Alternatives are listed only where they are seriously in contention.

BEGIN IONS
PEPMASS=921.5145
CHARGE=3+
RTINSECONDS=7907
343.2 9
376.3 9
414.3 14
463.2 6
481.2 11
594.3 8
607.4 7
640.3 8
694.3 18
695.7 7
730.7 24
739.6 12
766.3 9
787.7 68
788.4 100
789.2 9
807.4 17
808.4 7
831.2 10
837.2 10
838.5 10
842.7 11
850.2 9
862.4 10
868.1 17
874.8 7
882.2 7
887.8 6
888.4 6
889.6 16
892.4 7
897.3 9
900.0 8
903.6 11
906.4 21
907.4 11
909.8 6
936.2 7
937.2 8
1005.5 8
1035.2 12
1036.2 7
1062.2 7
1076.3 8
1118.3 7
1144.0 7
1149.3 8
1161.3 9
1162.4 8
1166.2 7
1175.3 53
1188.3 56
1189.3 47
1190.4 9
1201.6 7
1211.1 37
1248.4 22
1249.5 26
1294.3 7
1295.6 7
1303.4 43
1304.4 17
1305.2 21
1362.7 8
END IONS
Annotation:
y1+ +K(+229.16): 376.3
y3+ +YT: 640.3
y4+ +V: 739.6
y8+: 1188.3
y9+ +N(+0.98): 1303.4
y10++ +K(+229.16): 831.2
y11++ +I: 887.8
y16++: 1175.3
y17++ +A: 1211.1
y17+++: 807.4
b1+ +(+229.16)-I: 343.2
b2+ +A: 414.3
b9++: 730.7
b10++ +N(+0.98): 788.4
b11++ +T: 838.5
b15++: 1062.2
y16-H2O++: 1166.2
y17-H2O++: 1201.6
y8+ 13C: 1189.3
y9+ 13C: 1304.4
Candidates: {"(+229.16)-IAPYSVEIK(+229.16)N(+0.98)TC(+57.02)TSVYTK(+229.16)": "98%"}
Formula: C116[13C]12H207N24[15N]3O37S
Mass error: +1.3 ppm
Share of listed intensity explained: 49%
Bond coverage: 10 of 17
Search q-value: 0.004
Protein match: DNA-dependent protein kinase catalytic subunit (PRKDC, P78527)
Position in protein: 100-117
Neutral mass: 2761.522 Da

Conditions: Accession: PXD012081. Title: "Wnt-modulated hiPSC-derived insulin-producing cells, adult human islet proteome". organism=Homo sapiens. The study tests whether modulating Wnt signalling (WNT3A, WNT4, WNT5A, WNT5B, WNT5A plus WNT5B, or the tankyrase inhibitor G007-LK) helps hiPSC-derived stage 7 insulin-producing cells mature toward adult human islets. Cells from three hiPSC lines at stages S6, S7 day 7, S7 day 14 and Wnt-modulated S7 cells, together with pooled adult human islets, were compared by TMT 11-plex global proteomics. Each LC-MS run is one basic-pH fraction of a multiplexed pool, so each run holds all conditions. Conditions of this sample: run type: fraction series; material: hiPSC-derived pancreatic endocrine cells and adult pancreatic islets (mixed in TMT pool); extract: basic pH reversed-phase peptide fraction. Peptides were produced with trypsin as the protease. MS/MS on Orbitrap Fusion, fragmentation by CID. Low-resolution MS/MS; allow 0.5 m/z on fragment masses.